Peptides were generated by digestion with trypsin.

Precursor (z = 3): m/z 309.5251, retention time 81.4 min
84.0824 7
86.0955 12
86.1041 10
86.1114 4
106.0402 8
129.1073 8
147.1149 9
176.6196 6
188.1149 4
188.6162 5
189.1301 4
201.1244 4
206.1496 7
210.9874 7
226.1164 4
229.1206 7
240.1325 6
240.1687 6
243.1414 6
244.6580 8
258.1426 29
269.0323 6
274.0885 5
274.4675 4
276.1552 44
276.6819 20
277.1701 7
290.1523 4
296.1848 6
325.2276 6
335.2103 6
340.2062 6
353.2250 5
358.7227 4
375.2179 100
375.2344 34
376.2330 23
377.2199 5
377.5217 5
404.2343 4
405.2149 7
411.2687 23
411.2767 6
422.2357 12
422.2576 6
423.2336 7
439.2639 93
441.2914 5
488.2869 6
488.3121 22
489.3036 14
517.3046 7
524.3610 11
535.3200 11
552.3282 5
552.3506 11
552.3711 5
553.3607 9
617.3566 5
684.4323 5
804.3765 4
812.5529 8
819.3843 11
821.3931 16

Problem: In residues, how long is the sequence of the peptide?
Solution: It contains 8 residues.

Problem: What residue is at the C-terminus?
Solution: Residue: lysine (K).

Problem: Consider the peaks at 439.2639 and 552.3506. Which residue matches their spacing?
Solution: Difference 113.0867, in line with leucine or isoleucine (L/I) (residue mass 113.0841).

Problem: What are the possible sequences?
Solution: NKPVLVEK, fairly confident, 95%

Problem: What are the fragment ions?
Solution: y1 (147.1149) | y2 (276.1552) | y3 (375.2179) | y3^2 (188.1149) | y4 (488.3121) | y4^2 (244.6580) | y6 (684.4323) | b2 (243.1414) | b4 (439.2639) | b5 (552.3506) | b5^2 (276.6819) | y2-18 (258.1426) | b2-17 (226.1164) | b4-17 (422.2357) | b5-17 (535.3200) | a4 (411.2687) | int(VE-28) (201.1244) | int(VE) (229.1206) | imm(L/I) (86.0955)